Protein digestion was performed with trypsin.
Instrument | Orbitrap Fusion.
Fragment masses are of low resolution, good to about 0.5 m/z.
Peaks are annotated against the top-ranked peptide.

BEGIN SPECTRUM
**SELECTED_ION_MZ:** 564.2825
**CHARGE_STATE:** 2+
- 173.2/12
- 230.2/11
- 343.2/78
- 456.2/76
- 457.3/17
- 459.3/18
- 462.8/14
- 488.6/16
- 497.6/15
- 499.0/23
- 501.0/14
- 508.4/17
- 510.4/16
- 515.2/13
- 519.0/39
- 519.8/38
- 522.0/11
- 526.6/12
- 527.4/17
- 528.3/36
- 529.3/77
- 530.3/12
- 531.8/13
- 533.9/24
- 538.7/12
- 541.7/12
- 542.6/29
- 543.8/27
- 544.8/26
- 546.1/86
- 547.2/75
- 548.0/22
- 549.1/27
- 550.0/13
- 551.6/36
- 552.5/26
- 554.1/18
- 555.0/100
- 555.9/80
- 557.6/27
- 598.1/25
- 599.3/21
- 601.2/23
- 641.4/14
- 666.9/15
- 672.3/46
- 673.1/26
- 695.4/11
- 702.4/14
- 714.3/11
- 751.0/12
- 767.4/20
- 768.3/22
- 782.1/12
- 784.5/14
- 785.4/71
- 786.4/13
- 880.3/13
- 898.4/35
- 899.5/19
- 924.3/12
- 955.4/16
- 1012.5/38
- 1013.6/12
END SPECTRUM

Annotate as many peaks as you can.
173.2: y2 | 230.2: y3 | 343.2: y4 | 456.2: y5 | 527.4: y6 | 641.4: y7 | 601.2: b5 | 672.3: b6 | 785.4: b7 | 898.4: b8 | 955.4: b9 | 1012.5: b10 | 767.4: b7-H2O | 768.3: b7-NH3 | 880.3: b8-H2O | 555.0: parent-H2O^2+ | 457.3: y5 iso1 | 673.1: b6 iso1 | 786.4: b7 iso1 | 899.5: b8 iso1 | 1013.6: b10 iso1

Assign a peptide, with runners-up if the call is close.
EDLENAILGGP - 99%